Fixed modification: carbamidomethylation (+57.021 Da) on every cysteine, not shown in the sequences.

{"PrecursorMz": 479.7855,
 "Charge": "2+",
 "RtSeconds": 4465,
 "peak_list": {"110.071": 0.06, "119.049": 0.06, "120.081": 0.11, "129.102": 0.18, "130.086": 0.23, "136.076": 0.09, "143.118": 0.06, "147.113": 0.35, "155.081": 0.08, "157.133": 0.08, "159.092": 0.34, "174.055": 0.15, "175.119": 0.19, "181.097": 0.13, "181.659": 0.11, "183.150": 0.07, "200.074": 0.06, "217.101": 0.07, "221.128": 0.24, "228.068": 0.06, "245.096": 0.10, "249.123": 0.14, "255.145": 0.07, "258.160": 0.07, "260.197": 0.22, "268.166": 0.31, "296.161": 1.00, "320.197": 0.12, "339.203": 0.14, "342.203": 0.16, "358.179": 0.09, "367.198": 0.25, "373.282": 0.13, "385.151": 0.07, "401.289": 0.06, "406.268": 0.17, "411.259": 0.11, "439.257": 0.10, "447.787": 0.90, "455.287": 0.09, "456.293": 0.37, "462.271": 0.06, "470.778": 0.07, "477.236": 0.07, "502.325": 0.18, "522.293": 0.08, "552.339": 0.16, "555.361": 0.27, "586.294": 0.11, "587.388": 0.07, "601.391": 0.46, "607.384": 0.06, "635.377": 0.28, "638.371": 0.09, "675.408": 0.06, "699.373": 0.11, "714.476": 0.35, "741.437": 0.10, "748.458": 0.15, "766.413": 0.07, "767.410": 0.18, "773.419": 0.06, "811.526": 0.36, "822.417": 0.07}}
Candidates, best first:
  M(ox)PLVEIIK (confidence 0.99)
Calculated mass: 957.5569 Da; Precursor error: -0.5 ppm; Share of listed intensity explained: 48%; Cleavages seen: 7 of 7; Protein match: Probable fatty oxidation protein FadB (fadB, O53872); Location: 470-477; Precursor neutral mass: 957.556 Da; Stretches of unproven order: none
Fragment matches: 147.11: y(1) +K; 260.20: y(2) +I; 373.28: y(3) +I; 502.33: y(4) +E; 601.39: y(5) +V; 714.48: y(6) +L; 811.53: y(7) +P; 406.27: y(7)++; 245.10: b(2) +M(ox)P; 358.18: b(3) +L; 586.29: b(5) +VE; 699.37: b(6) +I; 129.10: y(1)-H2O; 130.09: y(1)-NH3; 181.10: b(2)-CH4SO; 522.29: b(5)-CH4SO; 635.38: b(6)-CH4SO; 748.46: b(7)-CH4SO; 217.10: a(2); 447.79: p-CH4SO++; 470.78: p-H2O++; 342.20: int. LVE; 439.26: int. PLVE; 455.29: int. LVEI; 552.34: int. PLVEI

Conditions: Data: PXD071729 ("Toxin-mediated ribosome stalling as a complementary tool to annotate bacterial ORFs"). Species: Mycobacterium tuberculosis H37Rv. The peptides result from digestion with trypsin. Source instrument: Orbitrap Eclipse.